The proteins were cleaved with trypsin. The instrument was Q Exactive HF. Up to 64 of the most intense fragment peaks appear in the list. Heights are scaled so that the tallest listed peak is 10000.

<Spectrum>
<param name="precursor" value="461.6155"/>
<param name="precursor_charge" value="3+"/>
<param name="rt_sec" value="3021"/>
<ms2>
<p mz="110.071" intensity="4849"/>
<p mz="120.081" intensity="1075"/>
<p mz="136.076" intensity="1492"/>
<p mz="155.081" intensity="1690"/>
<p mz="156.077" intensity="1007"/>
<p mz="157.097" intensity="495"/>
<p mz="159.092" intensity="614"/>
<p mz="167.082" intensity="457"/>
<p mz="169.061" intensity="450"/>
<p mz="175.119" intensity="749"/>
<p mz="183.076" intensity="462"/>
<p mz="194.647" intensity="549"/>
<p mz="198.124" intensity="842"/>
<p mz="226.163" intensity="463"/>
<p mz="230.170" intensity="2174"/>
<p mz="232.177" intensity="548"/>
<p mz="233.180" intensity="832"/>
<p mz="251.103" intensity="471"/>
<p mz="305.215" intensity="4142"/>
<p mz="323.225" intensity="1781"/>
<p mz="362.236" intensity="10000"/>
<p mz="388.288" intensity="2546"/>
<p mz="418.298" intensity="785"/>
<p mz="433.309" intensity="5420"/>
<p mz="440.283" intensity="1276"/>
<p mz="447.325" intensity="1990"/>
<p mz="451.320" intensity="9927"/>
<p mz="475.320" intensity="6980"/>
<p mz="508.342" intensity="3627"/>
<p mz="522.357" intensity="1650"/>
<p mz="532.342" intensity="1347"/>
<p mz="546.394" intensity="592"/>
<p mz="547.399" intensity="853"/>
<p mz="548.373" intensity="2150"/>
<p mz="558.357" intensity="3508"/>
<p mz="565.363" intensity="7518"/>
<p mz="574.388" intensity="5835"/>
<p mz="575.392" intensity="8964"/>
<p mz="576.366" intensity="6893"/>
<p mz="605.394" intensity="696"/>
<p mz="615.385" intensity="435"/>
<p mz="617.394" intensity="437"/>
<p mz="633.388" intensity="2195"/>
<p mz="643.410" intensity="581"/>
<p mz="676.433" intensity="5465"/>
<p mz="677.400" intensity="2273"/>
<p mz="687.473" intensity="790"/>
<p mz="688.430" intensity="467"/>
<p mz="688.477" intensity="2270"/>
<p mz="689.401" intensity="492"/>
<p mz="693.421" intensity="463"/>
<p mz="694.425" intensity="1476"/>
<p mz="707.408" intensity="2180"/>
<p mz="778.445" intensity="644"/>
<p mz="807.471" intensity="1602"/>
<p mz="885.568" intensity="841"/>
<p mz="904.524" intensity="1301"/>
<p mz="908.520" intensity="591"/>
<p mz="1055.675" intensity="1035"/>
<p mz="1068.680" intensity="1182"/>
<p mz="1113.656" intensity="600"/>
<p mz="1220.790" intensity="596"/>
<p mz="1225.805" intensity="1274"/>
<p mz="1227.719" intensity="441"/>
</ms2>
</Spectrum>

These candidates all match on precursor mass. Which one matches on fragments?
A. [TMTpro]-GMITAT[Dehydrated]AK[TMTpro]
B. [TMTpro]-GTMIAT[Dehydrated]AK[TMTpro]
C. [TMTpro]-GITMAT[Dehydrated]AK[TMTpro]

C, that is, [TMTpro]-GITMAT[Dehydrated]AK[TMTpro]. Matched b and y ions: 8 for A, 8 for B and 12 for C.

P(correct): 90%
Fragment matches: 155.081 -> int(AT[Dehydrated]), 226.163 -> y1++, 305.215 -> whole tag, 362.236 -> b1+, 433.309 -> y1-H2O+, 447.325 -> a2+, 451.320 -> y1+, 475.320 -> b2+, 522.357 -> y2+, 548.373 -> a3+, 558.357 -> b3-H2O+, 576.366 -> b3+, 605.394 -> y3+, 676.433 -> y4+, 689.401 -> b4-H2O+, 707.408 -> b4+, 778.445 -> b5+, 807.471 -> y5+, 908.520 -> y6+